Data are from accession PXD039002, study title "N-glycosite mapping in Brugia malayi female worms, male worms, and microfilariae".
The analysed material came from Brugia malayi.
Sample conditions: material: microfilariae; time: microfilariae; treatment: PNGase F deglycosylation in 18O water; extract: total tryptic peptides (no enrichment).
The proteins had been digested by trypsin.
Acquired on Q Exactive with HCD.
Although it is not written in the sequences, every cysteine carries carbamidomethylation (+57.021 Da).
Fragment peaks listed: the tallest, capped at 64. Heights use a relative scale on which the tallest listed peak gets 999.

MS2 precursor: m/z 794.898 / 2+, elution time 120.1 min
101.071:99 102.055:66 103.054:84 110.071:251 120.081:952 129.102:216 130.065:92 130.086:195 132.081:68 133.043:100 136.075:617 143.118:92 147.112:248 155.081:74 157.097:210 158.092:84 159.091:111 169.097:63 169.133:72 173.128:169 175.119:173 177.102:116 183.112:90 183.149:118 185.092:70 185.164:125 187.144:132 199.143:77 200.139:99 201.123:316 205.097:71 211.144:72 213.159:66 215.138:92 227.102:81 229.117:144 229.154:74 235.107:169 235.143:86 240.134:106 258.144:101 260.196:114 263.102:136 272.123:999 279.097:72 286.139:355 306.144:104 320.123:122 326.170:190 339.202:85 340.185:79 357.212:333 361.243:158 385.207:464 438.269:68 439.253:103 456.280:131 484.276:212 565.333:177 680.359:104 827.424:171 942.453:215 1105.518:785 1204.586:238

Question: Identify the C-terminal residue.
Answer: Lysine, symbol K.

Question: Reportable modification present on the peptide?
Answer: No, there is none to report.

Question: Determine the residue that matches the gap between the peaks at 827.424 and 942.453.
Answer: gap=115.029; residue=aspartate (D); residue mass=115.027

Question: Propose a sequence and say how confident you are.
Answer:
1. VGDLVYDFDGFTLK 99%

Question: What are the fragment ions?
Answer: y1 at 147.112; y2 at 260.196; y3 at 361.243; y5 at 565.333; y6 at 680.359; y7 at 827.424; y8 at 942.453; y9 at 1105.518; y10 at 1204.586; b2 at 157.097; b3 at 272.123; b4 at 385.207; b5 at 484.276; y1-NH3 at 130.086; a2 at 129.102; a4 at 357.212; a5 at 456.280; GF-CO internal at 177.102; LV-CO internal at 185.164; TL-CO internal at 187.144; DL-CO internal at 201.123; GF internal at 205.097; LV internal at 213.159; TL internal at 215.138; DL internal at 229.117; DF-CO internal at 235.107; DF internal at 263.102; YD internal at 279.097; GDL internal at 286.139; GFT internal at 306.144; FDG internal at 320.123; immonium F at 120.081; immonium Y at 136.075

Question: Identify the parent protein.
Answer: Adenylosuccinate synthetase (Bm1_50695, A8QE42), residues 158 to 171; it is shared, with other genes numbering 1.

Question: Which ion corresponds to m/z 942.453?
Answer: The peak at m/z 942.453 belongs to y8, i.e. the last 8 residues (DFDGFTLK), charge 1+.